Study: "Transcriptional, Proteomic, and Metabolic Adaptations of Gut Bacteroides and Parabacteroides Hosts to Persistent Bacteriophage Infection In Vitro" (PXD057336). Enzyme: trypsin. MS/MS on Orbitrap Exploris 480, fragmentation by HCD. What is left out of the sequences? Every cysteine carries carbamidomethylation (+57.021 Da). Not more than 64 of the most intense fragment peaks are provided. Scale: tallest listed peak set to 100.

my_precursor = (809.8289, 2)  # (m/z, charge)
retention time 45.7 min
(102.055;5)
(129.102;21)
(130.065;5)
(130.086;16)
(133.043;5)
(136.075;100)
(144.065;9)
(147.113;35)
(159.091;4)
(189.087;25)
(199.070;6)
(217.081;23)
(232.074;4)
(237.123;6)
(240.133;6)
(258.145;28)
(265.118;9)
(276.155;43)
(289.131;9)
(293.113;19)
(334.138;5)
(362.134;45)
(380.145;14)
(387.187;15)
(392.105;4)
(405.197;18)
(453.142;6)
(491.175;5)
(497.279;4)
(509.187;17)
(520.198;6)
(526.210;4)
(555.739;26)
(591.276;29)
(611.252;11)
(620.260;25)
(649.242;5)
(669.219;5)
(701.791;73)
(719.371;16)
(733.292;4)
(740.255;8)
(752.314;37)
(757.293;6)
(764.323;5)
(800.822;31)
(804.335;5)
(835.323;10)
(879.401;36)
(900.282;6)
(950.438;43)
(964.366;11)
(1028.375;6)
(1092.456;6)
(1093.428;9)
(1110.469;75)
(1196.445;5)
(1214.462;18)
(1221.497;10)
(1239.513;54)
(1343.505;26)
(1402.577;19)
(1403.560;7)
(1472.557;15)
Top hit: DTYECACKWEEK
ID confidence: 99%
Mass error: -0.4 ppm
Explained intensity: 92%
Cleavages seen: 11 of 11
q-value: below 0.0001
Neutral mass: 1617.643 Da
Order taken from the database: none
Assigned peaks: 102.055: E immonium | 129.102: y1-H2O | 130.086: y1-NH3 | 133.043: C(cam) immonium | 136.075: Y immonium | 147.113: y1 | 159.091: W immonium | 189.087: a2 | 199.070: b2-H2O | 217.081: b2 | 232.074: int(CA) | 237.123: int(TY-CO) | 258.145: y2-H2O | 265.118: int(TY) | 276.155: y2 | 289.131: int(CK) | 293.113: int(YE) | 362.134: b3-H2O | 380.145: b3 | 387.187: y3-H2O | 392.105: int(CAC) | 405.197: y3 | 453.142: int(YEC) | 491.175: b4-H2O | 509.187: b4 | 520.198: int(CACK) | 555.739: y8(2+) | 591.276: y4 | 611.252: y9-H2O(2+) | 620.260: y9(2+) | 669.219: b5 | 701.791: y10(2+) | 719.371: y5 | 740.255: b6 | 752.314: y11(2+) | 800.822: precursor-H2O(2+) | 879.401: y6 | 900.282: b7 | 950.438: y7 | 1028.375: b8 | 1092.456: y8-H2O | 1110.469: y8 | 1196.445: b9-H2O | 1214.462: b9 | 1221.497: y9-H2O | 1239.513: y9 | 1343.505: b10 | 1402.577: y10 | 1472.557: b11